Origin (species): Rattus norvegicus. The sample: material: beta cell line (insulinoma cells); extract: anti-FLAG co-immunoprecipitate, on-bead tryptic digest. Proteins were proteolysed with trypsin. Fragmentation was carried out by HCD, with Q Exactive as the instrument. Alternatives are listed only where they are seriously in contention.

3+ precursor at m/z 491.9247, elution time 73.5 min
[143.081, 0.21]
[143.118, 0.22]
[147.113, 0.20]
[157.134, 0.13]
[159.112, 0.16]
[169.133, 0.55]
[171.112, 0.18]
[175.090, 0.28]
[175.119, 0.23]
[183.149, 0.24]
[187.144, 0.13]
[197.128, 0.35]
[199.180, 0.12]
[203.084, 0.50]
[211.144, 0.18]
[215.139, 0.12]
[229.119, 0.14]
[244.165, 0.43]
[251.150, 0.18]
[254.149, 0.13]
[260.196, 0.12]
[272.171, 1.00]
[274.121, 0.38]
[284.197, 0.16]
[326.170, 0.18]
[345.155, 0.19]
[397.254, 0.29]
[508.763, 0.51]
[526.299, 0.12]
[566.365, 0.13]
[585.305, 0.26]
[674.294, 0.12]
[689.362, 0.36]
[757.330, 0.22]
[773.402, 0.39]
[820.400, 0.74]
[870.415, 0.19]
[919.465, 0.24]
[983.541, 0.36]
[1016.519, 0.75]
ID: AAMAIPVMYEHLK
Confidence: 99%
Modifications: none
Bonds covered: 11 of 12
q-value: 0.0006
Residues the ladder does not order: none
Annotated peaks: 143.081 = b2; 147.113 = y1; 260.196 = y2; 274.121 = b3; 345.155 = b4; 397.254 = y3; 508.763 = y8++; 526.299 = y4; 689.362 = y5; 757.330 = internal-PVMYEH; 820.400 = y6; 919.465 = y7; 1016.519 = y8